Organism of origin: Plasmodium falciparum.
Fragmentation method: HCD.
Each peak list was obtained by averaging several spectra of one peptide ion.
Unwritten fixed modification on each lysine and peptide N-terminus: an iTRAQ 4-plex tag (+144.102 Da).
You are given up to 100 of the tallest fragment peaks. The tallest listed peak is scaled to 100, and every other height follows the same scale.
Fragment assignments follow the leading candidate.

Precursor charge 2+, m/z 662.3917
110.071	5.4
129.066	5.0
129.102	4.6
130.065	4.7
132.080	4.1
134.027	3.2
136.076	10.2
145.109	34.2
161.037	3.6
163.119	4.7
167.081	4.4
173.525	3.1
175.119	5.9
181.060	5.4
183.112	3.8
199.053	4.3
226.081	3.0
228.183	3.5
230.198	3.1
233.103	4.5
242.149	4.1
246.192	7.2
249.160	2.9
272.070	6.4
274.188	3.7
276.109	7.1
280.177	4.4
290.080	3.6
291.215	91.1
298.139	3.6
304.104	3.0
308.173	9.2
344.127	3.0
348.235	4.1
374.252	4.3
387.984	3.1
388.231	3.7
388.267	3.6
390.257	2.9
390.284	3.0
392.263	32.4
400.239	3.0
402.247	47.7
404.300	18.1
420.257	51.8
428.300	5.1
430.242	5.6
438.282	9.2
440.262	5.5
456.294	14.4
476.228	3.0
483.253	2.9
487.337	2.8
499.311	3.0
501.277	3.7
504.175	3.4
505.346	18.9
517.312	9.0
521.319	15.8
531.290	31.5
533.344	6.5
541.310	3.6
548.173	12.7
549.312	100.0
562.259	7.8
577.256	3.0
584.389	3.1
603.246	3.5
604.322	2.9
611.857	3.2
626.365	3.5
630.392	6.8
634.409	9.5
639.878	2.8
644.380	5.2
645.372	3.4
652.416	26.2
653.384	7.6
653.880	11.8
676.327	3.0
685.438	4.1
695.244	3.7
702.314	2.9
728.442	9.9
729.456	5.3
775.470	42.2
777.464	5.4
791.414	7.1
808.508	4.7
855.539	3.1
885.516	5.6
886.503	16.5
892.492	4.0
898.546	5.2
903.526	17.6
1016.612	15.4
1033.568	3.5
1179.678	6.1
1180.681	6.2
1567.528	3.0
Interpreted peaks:
  136.076 imm(Y)
  145.109 cleaved tag
  242.149 internal LQ
  274.188 y1-NH3
  280.177 a1
  291.215 y1
  308.173 b1
  402.247 y2-H2O
  420.257 y2
  521.319 a3
  531.290 y3-H2O
  549.312 b3
  644.380 b4-H2O
  645.372 b4-NH3
  653.384 p-H2O 2+
  653.880 p-NH3 2+
  885.516 y6-H2O
  886.503 b6-H2O
  903.526 y6
  1016.612 y7
  1033.568 b7
Candidate sequences:
1. YLQLLEEK (confidence 90%)
2. YLQLELEK (confidence 10%)
Modified residues: only the fixed ones
Chemical formula: C56[13C]6H102N12[15N]2O17
Monoisotopic mass: 1322.7689 Da
Intensity explained: 50%
Cleavages seen: 5 of 7